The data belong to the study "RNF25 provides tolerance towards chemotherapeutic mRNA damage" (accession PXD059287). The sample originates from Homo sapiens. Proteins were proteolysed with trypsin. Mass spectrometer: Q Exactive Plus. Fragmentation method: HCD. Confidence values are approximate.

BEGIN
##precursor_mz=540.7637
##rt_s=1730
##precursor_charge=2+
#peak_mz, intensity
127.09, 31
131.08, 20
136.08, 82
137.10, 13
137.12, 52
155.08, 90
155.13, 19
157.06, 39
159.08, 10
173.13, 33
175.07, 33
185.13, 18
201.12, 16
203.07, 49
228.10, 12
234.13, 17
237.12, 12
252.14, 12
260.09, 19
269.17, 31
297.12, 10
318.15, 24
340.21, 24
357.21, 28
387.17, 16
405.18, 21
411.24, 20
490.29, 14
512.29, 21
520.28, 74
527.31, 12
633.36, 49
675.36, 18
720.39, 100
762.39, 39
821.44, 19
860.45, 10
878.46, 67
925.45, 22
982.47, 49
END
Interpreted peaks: 185.13 -> y1 +R[+10.0083] | 357.21 -> y3 +AT | 520.28 -> y4 +Y | 633.36 -> y5 +L | 720.39 -> y6 +S | 821.44 -> y7 +T | 878.46 -> y8 +G | 203.07 -> b2 +SD | 260.09 -> b3 +G | 860.45 -> y8-H2O | 175.07 -> a2 | 131.08 -> internal GT-CO | 159.08 -> internal GT | 173.13 -> internal SL-CO | 201.12 -> internal SL | 136.08 -> Y immonium
Top candidate: SDGTSLYATR[+10.0083]
Conf.: 99%
PTMs: a heavy SILAC label on R10
Formula: C38[13C]6H71N9[15N]4O18
Theoretical neutral mass: 1079.5123 Da
Explained intensity: 50%
Cleavages seen: 7 of 9
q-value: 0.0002
From protein: Probable arginine--tRNA ligase, mitochondrial (RARS2, Q5T160)
Measured neutral mass: 1079.513 Da
Stretches of unproven order: S1-D2, A8-T9